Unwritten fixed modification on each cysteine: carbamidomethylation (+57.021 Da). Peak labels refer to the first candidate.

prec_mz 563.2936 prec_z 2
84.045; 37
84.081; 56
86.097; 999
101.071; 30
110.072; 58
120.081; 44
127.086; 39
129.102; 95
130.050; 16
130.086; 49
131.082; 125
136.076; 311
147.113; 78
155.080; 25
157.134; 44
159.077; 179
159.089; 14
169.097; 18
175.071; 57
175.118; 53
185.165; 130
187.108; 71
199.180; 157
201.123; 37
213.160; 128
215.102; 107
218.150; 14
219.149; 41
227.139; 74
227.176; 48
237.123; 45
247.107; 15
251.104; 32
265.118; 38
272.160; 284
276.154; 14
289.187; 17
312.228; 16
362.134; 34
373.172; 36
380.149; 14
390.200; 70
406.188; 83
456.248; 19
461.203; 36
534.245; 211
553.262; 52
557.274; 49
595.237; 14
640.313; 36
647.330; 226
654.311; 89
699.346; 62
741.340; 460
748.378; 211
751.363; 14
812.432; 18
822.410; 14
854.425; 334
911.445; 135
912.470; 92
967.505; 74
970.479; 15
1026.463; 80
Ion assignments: 147.113 = y1 +K | 276.154 = y2 +E | 390.200 = y3 +N | 553.262 = y4 +Y | 654.311 = y5 +T | 741.340 = y6 +S | 854.425 = y7 +I | 967.505 = y8 +I | 159.077 = b2 +SA | 272.160 = b3 +I | 129.102 = y1-H2O | 130.086 = y1-NH3 | 373.172 = y3-NH3 | 131.082 = a2 | 199.180 = internal-II-CO | 201.123 = internal-IS | 227.176 = internal-II | 237.123 = internal-TY-CO | 247.107 = internal-TY-H2O | 265.118 = internal-TY | 84.045 = E-H2O immonium | 84.081 = K-NH3 immonium | 86.097 = L/I immonium | 136.076 = Y immonium
Interpretation: SAIISTYNEK
Match confidence: 0.99
PTMs: none
Formula: C49H80N12O18
Explained intensity: 61%
Bond coverage: 8 of 9
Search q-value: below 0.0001
Protein's organism: Nezara viridula

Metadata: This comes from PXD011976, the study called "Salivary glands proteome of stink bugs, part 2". The sample is from Nezara viridula. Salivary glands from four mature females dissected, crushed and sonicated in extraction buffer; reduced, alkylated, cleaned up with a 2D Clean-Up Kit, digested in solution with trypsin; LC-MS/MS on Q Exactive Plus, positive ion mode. Experimental condition: material: salivary glands; sex and stage: mature female; extract: soluble protein extract, trypsin digest. Cleavage enzyme: trypsin. Instrument = Q Exactive Plus.